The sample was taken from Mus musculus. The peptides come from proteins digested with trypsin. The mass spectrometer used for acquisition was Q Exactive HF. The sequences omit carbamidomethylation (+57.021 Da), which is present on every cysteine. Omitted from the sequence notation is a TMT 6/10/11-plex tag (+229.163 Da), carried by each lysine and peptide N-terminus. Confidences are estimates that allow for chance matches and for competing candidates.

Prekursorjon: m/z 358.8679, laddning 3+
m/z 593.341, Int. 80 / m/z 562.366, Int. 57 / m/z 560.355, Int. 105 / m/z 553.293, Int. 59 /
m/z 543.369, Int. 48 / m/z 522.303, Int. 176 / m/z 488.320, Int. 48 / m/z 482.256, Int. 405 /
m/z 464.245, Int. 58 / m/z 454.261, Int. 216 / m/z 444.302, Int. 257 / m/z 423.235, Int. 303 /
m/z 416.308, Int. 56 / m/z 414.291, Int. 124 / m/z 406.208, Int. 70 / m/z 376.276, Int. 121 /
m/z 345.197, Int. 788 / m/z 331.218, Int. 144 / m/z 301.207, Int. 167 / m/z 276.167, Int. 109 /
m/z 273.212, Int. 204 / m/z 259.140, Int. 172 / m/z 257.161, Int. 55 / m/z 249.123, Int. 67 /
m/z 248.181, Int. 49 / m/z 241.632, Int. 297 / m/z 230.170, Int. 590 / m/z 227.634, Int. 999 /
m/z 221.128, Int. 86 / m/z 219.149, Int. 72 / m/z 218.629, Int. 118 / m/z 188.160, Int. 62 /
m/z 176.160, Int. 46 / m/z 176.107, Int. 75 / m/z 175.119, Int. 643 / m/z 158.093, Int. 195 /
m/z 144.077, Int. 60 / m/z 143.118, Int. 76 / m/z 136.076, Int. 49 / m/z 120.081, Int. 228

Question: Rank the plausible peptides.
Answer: DHAVFTR, firm, 99%

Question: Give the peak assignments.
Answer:
120.081	imm F
158.093	y1-NH3
175.119	y1
221.128	internal FT-CO
230.170	cleaved tag
241.632	b2(2+)
249.123	internal FT
259.140	y2-NH3
276.167	y2
345.197	b1
406.208	y3-NH3
423.235	y3
454.261	a2
464.245	b2-H2O
482.256	b2
522.303	y4
553.293	b3
593.341	y5